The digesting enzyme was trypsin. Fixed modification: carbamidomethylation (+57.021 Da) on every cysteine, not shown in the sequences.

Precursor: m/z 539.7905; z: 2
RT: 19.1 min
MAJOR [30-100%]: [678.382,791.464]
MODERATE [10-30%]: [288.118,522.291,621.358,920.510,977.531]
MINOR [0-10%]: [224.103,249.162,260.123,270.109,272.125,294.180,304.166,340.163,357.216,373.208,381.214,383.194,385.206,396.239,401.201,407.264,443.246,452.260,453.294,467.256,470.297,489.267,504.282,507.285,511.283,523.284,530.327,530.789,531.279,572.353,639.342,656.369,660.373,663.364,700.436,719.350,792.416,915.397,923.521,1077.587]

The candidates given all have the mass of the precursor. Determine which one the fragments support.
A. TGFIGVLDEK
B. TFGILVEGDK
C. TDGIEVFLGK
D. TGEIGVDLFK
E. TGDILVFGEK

D fits best. The b and y ions that match come to 3 for A, 2 for B, 2 for C, 12 for D and 3 for E.

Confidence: 99%
Assigned peaks: a3 = 260.12, b3-H2O = 270.11, internal-GVD = 272.13, b3 = 288.12, y2 = 294.18, a4 = 373.21, b4-H2O = 383.19, internal-IGVD = 385.21, y7²⁺ = 396.24, b4 = 401.20, y3 = 407.26, y9²⁺ = 489.27, y4-H2O = 504.28, y4 = 522.29, precursor-H2O²⁺ = 530.79, precursor-NH3²⁺ = 531.28, y5 = 621.36, y6-H2O = 660.37, y6 = 678.38, y7 = 791.46, y8 = 920.51, y9 = 977.53